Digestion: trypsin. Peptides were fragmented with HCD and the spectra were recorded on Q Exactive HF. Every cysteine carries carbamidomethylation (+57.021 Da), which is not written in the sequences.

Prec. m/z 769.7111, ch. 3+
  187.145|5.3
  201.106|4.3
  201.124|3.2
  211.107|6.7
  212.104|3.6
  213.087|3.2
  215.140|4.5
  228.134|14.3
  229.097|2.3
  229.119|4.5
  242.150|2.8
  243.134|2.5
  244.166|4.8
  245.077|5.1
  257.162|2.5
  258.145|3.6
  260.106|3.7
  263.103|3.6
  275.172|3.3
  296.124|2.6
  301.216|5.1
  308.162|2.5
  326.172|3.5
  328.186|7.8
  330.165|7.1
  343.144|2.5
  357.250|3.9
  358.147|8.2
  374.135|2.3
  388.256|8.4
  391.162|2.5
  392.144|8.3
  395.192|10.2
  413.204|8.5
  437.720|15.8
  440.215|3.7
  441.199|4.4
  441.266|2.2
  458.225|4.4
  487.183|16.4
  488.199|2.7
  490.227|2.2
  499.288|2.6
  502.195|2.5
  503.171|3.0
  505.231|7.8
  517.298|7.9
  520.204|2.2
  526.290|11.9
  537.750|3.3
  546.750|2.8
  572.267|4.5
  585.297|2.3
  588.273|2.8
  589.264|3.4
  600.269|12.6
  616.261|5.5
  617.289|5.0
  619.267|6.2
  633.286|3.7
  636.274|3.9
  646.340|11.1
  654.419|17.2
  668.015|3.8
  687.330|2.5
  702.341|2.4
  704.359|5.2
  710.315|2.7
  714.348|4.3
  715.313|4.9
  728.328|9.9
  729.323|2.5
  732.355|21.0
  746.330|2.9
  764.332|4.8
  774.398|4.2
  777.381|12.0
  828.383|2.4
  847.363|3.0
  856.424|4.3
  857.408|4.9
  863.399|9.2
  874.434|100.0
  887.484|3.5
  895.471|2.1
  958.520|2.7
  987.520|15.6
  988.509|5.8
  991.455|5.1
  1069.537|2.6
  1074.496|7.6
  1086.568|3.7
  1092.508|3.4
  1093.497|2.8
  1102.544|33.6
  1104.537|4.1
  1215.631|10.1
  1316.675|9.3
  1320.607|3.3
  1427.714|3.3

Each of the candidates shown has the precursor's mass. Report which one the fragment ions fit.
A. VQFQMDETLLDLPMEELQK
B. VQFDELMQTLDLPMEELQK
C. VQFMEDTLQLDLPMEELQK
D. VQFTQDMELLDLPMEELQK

B; VQFDELMQTLDLPMEELQK.

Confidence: 99%
Ions assigned:
* 187.145 = internal TL-CO
* 201.124 = internal LD-CO
* 211.107 = b2-NH3+
* 215.140 = internal TL
* 228.134 = b2+
* 229.119 = internal LD
* 242.150 = internal LQ
* 243.134 = internal EL
* 245.077 = internal DE
* 257.162 = y2-H2O+
* 258.145 = y2-NH3+
* 260.106 = internal MQ
* 263.103 = internal FD
* 275.172 = y2+
* 326.172 = internal DLP
* 330.165 = internal TLD
* 374.135 = internal FDE-H2O
* 388.256 = y3+
* 391.162 = internal QFD
* 392.144 = internal FDE
* 437.720 = y7++
* 458.225 = internal QTLD
* 487.183 = internal PMEE
* 490.227 = b4+
* 499.288 = y4-H2O+
* 505.231 = internal FDEL
* 517.298 = y4+
* 520.204 = internal QFDE
* 600.269 = internal PMEEL
* 619.267 = b5+
* 646.340 = y5+
* 704.359 = a6+
* 714.348 = b6-H2O+
* 728.328 = internal PMEELQ
* 732.355 = b6+
* 777.381 = y6+
* 856.424 = y7-H2O+
* 857.408 = y7-NH3+
* 863.399 = b7+
* 874.434 = y7+
* 987.520 = y8+
* 991.455 = b8+
* 1074.496 = b9-H2O+
* 1092.508 = b9+
* 1102.544 = y9+
* 1104.537 = y18++
* 1215.631 = y10+
* 1316.675 = y11+
* 1320.607 = b11+
* 1427.714 = y12-NH3+